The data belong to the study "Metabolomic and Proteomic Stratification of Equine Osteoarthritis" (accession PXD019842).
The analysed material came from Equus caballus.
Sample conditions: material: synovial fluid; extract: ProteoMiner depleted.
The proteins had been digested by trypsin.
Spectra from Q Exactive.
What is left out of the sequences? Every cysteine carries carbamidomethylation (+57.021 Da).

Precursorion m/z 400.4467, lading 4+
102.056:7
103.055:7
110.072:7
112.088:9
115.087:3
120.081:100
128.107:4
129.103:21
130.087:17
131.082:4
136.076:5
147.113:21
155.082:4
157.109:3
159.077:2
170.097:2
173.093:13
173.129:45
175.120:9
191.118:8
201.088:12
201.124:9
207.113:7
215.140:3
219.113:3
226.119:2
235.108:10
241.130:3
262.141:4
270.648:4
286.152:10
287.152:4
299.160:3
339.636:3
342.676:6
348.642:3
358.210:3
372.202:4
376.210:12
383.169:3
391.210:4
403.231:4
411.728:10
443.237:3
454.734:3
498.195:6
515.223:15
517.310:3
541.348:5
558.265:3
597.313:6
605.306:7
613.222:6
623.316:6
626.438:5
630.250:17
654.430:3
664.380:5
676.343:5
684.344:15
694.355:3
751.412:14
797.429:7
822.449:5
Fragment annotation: 147.113 y1, 262.141 y2, 517.310 y4, 664.380 y5, 751.412 y6, 376.210 y6^2, 822.449 y7, 411.728 y7^2, 286.152 b2, 515.223 b4, 630.250 b5, 129.103 y1-H2O, 130.087 y1-NH3, 383.169 b3-NH3, 498.195 b4-NH3, 613.222 b5-NH3, 372.202 a3, 131.082 internal-AS-CO, 159.077 internal-AS, 191.118 internal-FA-CO, 207.113 internal-SF-CO, 219.113 internal-FA, 235.108 internal-SF, 391.210 internal-SFR, 102.056 Imm-E, 112.088 Imm-R-NH3, 120.081 Imm-F
Top hit: RENDDFASFRVDK 99%
Precursor mass error: +5.8 ppm | Explained intensity: 59% | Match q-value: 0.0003 | Source protein: Histidine-rich glycoprotein (hrg, A0A915VF08) | Measured neutral mass: 1597.758 Da
Likely also present: SLAELSGHLDR (3+, m/z 399.88): 175.120 y1, 201.124 b2, 403.231 y3, 597.313 y5, 684.344 y6, 797.429 y7